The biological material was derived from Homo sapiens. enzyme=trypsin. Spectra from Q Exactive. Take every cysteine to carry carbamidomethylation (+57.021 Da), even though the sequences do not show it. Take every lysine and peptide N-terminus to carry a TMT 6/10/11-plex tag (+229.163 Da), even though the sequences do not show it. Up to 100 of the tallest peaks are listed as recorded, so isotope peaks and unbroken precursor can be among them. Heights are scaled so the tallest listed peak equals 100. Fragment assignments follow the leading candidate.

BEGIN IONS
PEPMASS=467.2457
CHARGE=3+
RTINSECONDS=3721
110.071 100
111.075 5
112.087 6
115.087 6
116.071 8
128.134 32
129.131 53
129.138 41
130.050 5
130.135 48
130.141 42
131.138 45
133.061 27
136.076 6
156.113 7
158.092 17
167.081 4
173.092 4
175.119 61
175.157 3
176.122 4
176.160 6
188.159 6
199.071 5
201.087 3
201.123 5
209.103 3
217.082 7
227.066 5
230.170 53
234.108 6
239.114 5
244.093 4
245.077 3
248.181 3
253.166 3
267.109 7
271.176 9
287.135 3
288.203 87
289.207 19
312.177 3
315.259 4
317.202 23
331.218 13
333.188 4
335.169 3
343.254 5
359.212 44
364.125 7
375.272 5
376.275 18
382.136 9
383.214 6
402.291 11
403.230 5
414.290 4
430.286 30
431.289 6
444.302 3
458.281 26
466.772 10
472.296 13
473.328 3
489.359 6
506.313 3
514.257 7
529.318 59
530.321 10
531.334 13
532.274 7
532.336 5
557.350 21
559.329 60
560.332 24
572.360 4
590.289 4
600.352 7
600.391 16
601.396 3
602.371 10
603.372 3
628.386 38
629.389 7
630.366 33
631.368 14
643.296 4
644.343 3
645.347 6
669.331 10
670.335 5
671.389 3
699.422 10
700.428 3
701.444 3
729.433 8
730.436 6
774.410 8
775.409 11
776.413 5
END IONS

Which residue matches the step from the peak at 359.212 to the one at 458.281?
The spacing of 99.069 matches valine (V), whose residue mass is 99.068.

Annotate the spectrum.
- imm(H), 110.071
- imm(H) isotope, 111.075
- imm(R-NH3), 112.087
- tag reporter, 128.134
- tag reporter, 129.131
- tag reporter, 129.138
- tag reporter, 130.135
- tag reporter, 130.141
- tag reporter, 131.138
- y1-NH3, 158.092
- y1, 175.119
- y1 isotope, 176.122
- whole tag, 230.170
- y2, 312.177
- a1, 331.218
- b1, 359.212
- y3, 383.214
- a2, 430.286
- a2 isotope, 431.289
- b2, 458.281
- y4, 514.257
- b3, 557.350
- a4, 600.391
- a4 isotope, 601.396
- b4, 628.386
- b4 isotope, 629.389
- y5, 643.296

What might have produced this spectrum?
EVVAEEMAHR (99%)

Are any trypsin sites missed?
None.

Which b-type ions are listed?
b1, b2, b3 and b4.

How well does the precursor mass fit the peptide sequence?
The calculated value is m/z 467.2449, and the resulting error is +1.7 ppm.